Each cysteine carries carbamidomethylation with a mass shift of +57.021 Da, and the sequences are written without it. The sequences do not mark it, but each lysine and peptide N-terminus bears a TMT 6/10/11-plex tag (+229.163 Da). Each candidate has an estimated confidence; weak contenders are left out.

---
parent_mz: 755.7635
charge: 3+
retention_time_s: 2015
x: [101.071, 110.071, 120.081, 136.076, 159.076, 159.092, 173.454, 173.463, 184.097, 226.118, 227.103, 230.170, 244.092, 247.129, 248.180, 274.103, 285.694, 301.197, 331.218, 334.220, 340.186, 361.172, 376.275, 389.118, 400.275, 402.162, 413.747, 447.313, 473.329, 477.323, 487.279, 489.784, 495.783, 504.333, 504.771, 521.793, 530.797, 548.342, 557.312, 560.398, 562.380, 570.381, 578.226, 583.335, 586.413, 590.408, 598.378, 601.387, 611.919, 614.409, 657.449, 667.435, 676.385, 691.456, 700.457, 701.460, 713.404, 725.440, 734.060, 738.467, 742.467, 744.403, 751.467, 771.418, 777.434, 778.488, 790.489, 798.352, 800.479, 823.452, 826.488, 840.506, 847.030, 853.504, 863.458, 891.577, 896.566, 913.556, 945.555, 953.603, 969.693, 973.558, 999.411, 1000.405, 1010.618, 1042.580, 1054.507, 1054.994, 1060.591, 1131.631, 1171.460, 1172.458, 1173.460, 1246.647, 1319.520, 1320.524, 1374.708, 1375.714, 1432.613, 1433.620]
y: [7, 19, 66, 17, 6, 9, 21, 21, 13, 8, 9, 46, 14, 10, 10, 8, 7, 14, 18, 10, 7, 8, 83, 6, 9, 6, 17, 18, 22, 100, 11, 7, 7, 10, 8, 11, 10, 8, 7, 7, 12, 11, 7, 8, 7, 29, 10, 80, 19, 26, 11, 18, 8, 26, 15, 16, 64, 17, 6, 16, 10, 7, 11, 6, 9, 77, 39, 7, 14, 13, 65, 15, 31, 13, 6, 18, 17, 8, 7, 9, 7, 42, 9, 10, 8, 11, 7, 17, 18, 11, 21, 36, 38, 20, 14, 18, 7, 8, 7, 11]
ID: TPGLDLFSADQLSTITK
Assignment confidence: 99%
Chemical formula: C96[13C]8H171N21[15N]2O32; Mass error: +0.8 ppm; Explained intensity: 42%; Cleavages seen: 14 of 16; Source protein: Leucine-rich repeat transmembrane protein CCDC168 (CCDC168, Q8NDH2); Position in protein: 3437-3453; Taxon: Homo sapiens
Interpreted peaks: imm(Q) = 101.071 | imm(F) = 120.081 | tag ion = 230.170 | int SAD = 274.103 | b(1) = 331.218 | y(1) = 376.275 | a(2) = 400.275 | int SADQ = 402.162 | y(2) = 477.323 | a(4) = 570.381 | y(3) = 590.408 | b(4) = 598.378 | y(4) = 691.456 | b(5) = 713.404 | y(5) = 778.488 | b(6) = 826.488 | y(6) = 891.577 | a(7) = 945.555 | b(7) = 973.558 | b(8)-H2O = 1042.580 | b(8) = 1060.591 | b(9) = 1131.631 | b(10) = 1246.647 | b(11) = 1374.708 | b(11) isotope = 1375.714

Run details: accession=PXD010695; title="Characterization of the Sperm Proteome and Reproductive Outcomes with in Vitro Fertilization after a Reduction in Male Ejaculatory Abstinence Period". The sample derives from Homo sapiens. Sperm proteins digested with trypsin; label-free LC-MS/MS proteomics and analysis of lysine modifications (trimethyl, butyryl, propionyl, malonyl). The sample: material: sperm from semen; clinical group: normal. The peptides result from digestion with trypsin. MS instrument: Orbitrap Fusion | fragmentation: HCD.